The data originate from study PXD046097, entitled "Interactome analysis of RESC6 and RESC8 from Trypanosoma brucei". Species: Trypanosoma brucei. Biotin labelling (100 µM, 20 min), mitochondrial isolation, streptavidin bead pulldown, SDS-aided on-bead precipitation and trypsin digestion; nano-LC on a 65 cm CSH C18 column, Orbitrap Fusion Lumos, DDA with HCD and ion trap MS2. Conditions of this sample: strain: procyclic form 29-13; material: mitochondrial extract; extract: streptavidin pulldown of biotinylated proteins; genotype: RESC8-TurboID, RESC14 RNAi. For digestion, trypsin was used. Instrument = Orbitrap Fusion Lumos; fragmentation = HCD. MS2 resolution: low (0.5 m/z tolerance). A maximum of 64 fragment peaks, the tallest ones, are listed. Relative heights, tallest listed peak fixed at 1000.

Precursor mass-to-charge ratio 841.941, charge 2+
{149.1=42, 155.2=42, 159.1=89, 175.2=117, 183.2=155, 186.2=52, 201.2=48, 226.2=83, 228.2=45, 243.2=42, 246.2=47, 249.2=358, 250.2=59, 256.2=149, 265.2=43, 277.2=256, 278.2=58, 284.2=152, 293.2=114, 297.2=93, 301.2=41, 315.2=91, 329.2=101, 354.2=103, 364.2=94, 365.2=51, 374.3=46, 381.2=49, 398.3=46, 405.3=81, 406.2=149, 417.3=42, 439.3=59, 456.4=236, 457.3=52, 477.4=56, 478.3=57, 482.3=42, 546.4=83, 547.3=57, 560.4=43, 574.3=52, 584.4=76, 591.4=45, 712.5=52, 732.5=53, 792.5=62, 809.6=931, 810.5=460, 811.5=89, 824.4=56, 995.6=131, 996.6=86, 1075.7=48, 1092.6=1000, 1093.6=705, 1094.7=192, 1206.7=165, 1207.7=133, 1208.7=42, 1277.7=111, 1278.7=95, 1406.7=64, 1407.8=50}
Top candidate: LYEANPWPQQPLAR
Conf.: confident
Modifications: none
Backbone bonds with an ion: 11 of 13
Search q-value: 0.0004
From protein: Uncharacterized protein (Tb09.160.0470, Q38FZ3)
Location: 479-492
Organism: Trypanosoma brucei
Residues the ladder does not order: L1-Y2, P11-L12
Fragment annotation: 159.1 Imm-W | 175.2 y1 | 228.2 y2-H2O | 246.2 y2 | 249.2 a2 | 277.2 b2 | 405.3 y7^2+ | 406.2 b3 | 439.3 y4-NH3 | 456.4 y4 | 457.3 y4 isotope | 477.4 b4 | 574.3 b5-NH3 | 584.4 y5 | 591.4 b5 | 712.5 y6 | 792.5 y7-NH3 | 809.6 y7 | 810.5 y7 isotope | 995.6 y8 | 996.6 y8 isotope | 1075.7 y9-NH3 | 1092.6 y9 | 1093.6 y9 isotope | 1206.7 y10 | 1207.7 y10 isotope | 1277.7 y11 | 1278.7 y11 isotope | 1406.7 y12 | 1407.8 y12 isotope